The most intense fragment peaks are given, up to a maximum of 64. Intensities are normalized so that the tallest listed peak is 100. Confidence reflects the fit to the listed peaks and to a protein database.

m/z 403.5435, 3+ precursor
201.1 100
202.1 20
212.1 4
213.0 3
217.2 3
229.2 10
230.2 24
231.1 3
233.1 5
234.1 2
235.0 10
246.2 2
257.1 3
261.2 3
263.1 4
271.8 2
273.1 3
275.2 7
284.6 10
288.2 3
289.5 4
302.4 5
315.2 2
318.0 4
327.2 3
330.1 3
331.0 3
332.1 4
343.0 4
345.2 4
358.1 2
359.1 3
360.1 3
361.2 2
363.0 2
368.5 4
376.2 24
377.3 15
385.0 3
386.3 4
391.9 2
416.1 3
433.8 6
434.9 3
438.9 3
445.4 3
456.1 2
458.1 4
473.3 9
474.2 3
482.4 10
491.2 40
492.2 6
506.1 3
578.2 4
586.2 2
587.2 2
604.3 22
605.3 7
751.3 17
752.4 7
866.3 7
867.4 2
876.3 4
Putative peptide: DINDFLDTKK (confident)
Modifications: none
Formula: C53H85N13O19
Error: +0.2 ppm
Backbone bonds with an ion: 7 of 9
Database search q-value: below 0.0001
From protein: Ribonucleoside-diphosphate reductase subunit alpha (nrdE, P50620)
Residues: 257-266
Residues whose order the peaks leave open: D1-I2
Fragment assignments: 201.1 is a2; 229.2 is b2; 275.2 is y2; 315.2 is a3; 343.0 is b3; 376.2 is y3; 458.1 is b4; 473.3 is y4-H2O; 491.2 is y4; 492.2 is y4 isotope; 604.3 is y5; 751.3 is y6; 752.4 is y6 isotope

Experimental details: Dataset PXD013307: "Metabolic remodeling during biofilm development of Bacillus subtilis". The sample was obtained from Bacillus subtilis subsp. subtilis NCIB 3610 = ATCC 6051 = DSM 10. Sample details: strain: NCIB 3610; material: pellicle biofilm cells; time: 28 h. Cleaved with trypsin. Acquired with HCD fragmentation. Fragment masses are of low resolution, good to about 0.5 m/z.